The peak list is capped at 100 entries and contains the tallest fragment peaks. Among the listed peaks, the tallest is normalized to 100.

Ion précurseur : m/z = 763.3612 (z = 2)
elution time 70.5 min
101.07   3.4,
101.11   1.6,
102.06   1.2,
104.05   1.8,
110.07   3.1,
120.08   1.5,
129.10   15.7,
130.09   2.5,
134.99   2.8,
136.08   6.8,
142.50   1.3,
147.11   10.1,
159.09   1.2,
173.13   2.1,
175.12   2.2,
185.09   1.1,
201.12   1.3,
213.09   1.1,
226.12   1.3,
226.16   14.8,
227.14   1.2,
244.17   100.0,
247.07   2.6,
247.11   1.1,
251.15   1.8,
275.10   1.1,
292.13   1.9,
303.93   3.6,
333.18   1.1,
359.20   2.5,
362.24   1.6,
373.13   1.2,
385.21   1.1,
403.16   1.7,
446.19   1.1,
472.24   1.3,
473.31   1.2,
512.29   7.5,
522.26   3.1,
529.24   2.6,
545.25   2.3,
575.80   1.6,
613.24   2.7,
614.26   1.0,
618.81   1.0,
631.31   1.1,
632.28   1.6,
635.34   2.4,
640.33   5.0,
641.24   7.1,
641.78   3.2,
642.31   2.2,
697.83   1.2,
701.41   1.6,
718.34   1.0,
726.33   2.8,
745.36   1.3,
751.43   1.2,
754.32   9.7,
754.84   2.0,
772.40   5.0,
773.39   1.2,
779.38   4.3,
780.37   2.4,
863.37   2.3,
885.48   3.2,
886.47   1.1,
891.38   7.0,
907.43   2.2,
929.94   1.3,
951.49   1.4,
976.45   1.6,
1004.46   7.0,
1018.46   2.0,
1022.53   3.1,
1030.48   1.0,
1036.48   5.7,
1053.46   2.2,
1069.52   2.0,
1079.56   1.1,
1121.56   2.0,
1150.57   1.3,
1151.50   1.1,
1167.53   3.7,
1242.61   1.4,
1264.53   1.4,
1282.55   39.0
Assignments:
- y1 +K, 147.11
- y2 +P, 244.17
- y3 +D, 359.20
- y4 +Y, 522.26
- y5 +I, 635.34
- y6 +H, 772.40
- y7 +L, 885.48
- y8 +H, 1022.53
- y10++ +GA, 575.80
- y11++ +E, 640.33
- y12++ +D, 697.83
- b2 +MD, 247.07
- b6, 641.24
- b7 +L, 754.32
- b8 +H, 891.38
- b8++, 446.19
- b9 +I, 1004.46
- b10 +Y, 1167.53
- b11 +D, 1282.55
- b11++, 641.78
- y1-H2O, 129.10
- y1-NH3, 130.09
- y2-H2O, 226.16
- y2-NH3, 227.14
- y11-H2O++, 631.31
- b11-H2O, 1264.53
- a6, 613.24
- a7, 726.33
- prec-NH3++, 754.84
- internal DP-CO, 185.09
- internal DP, 213.09
- internal HL, 251.15
- internal DEGA, 373.13
- internal HIYD, 529.24
- imm(K), 101.11
- imm(E), 102.06
- imm(M), 104.05
- imm(H), 110.07
- imm(Y), 136.08
Potential peptides:
#1 MDEGAHLHIYDPK, high
Molecular formula: C67H100N18O21S; Share of listed intensity explained: 76%; Bond coverage: 11 of 12; Protein: UDP-glucose 6-dehydrogenase (Ugdh, O70475); Organism: Mus musculus; Precursor neutral mass: 1524.708 Da; Residues whose order the peaks leave open: G4-A5

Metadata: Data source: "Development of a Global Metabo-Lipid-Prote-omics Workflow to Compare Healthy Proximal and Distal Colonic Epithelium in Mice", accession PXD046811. Source species: Mus musculus. Experimental condition: genotype: wild type; health: healthy. The protein sample was treated with trypsin for digestion. Note that the data were acquired on Q Exactive HF-X with HCD fragmentation.